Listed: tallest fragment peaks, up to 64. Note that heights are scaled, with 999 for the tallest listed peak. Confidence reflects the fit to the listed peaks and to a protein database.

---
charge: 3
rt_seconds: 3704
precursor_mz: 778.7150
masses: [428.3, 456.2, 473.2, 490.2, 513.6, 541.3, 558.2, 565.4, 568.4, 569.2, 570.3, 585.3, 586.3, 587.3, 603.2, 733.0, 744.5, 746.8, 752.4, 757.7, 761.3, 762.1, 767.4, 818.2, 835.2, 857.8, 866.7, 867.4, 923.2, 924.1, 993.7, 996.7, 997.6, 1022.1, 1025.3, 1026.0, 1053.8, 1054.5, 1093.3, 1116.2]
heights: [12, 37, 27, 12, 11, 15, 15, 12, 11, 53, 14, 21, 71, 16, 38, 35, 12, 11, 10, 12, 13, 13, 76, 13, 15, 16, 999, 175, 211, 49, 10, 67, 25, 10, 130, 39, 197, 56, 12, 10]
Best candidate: NNGGFIPGIRPGEPTM(ox)DYLNR - firm, 98%
PTMs: oxidation on M16; Theoretical neutral mass: 2333.1223 Da; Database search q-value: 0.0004; Protein: Protein translocase subunit SecY (prlA, A0AAX3H4F5); Taxon: Clostridioides difficile
Peak annotations:
733.0,y12²⁺
866.7,y15²⁺
923.2,y16²⁺
996.7,y17²⁺
1025.3,y18²⁺
1053.8,y19²⁺
603.2,b6
473.2,b5-NH3
585.3,b6-H2O
586.3,b6-NH3
587.3,b6-NH3+i

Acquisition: Biological source: Clostridioides difficile 050-P50-2011. Sample conditions: material: cells (cytoplasmic proteome); genotype: wild type; treatment: high iron; dose: 15 µM iron; time: exponential growth phase; medium: Clostridium difficile minimal medium (CDMM). The enzyme used for digestion was trypsin. Instrument: LTQ Orbitrap Elite (fragmentation by CID). Low-resolution MS/MS; allow 0.5 m/z on fragment masses.